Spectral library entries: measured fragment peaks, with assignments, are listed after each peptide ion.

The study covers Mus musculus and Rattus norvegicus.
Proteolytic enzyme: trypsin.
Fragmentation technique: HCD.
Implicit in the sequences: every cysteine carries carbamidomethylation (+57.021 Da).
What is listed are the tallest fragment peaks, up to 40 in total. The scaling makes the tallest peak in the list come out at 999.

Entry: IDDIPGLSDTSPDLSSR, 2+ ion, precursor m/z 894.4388
> 155.082(122)
> 175.119(118) "y1+"
> 187.144(692)
> 201.123(147) "a2+"
> 215.139(622)
> 229.118(136) "b2+"
> 243.133(110)
> 272.172(143)
> 298.175(379)
> 316.186(331)
> 344.144(521) "b3+"
> 344.183(231)
> 360.225(126)
> 411.262(140)
> 427.217(78)
> 429.223(105)
> 443.250(85)
> 462.265(81) "y4+"
> 485.250(82)
> 489.267(143)
> 526.287(86)
> 540.303(181)
> 558.312(119)
> 639.367(80)
> 666.323(302) "y13++"
> 674.344(120) "y6+"
> 703.402(96)
> 784.357(611)
> 834.878(187)
> 856.403(129)
> 862.424(142) "y8+"
> 977.453(91) "y9+"
> 985.477(90)
> 1002.507(999)
> 1064.479(196) "y10+"
> 1113.540(167)
> 1131.550(385)
> 1230.618(350)
> 1331.641(458) "y13+"
> 1359.661(176)
Posterior probability: 0.99

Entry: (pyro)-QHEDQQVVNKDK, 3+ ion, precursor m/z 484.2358
> 101.071(225) "imm(Q)"
> 102.055(111) "imm(E)"
> 110.071(223) "imm(H)"
> 129.065(102)
> 129.102(920) "y1-H2O+"
> 130.086(217) "y1-NH3+"
> 136.075(102)
> 147.112(266) "y1+"
> 175.118(331)
> 211.575(328)
> 221.102(304) "a2+"
> 226.118(187)
> 243.145(193) "int NK"
> 244.129(162) "y2-H2O+"
> 249.097(593) "b2+"
> 262.139(300) "y2+"
> 272.171(262)
> 302.110(250) "b5-H2O++"
> 302.381(280)
> 311.115(239) "b5++"
> 358.173(130) "int NKD"
> 375.144(140) "b6++"
> 378.139(254) "b3+"
> 384.653(105)
> 390.234(212) "y3+"
> 406.201(116)
> 457.238(228) "int VNKD"
> 466.245(221)
> 467.231(183)
> 487.253(190) "y4-NH3+"
> 493.168(503) "b4+"
> 504.276(487) "y4+"
> 510.193(340) "int HEDQ"
> 586.321(99) "y5-NH3+"
> 603.346(999) "y5+"
> 621.222(697) "b5+"
> 638.251(418)
> 702.404(228) "y6+"
> 732.264(172)
> 749.281(503) "b6+"
Posterior probability: 0.99